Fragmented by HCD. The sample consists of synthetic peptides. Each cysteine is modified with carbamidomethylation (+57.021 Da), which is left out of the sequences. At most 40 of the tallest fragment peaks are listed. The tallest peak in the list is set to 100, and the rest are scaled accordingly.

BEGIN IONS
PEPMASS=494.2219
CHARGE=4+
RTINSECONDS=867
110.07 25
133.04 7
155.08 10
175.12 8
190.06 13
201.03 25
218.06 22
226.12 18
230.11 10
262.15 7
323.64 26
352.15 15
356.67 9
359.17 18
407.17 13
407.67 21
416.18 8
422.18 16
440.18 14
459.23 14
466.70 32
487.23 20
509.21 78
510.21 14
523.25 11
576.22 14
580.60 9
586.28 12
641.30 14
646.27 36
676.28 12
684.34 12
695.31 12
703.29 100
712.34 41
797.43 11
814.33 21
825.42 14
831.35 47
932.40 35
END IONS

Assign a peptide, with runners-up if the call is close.
GCSDRQPGALTQGHSCSR (99%)

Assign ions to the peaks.
mz,ion
175.12,y1
262.15,y2
422.18,y3
509.21,y4
646.27,y5
323.64,y5++
703.29,y6
352.15,y6++
831.35,y7
416.18,y7++
932.40,y8
466.70,y8++
523.25,y9++
586.28,y16+++
218.06,b2
576.22,b5
814.33,y7-NH3
407.17,y7-H2O++
407.67,y7-NH3++
190.06,a2
155.08,internal PG
226.12,internal QP
230.11,internal TQ
359.17,internal SDR
487.23,internal SDRQ
110.07,Imm-H
133.04,Imm-C(cam)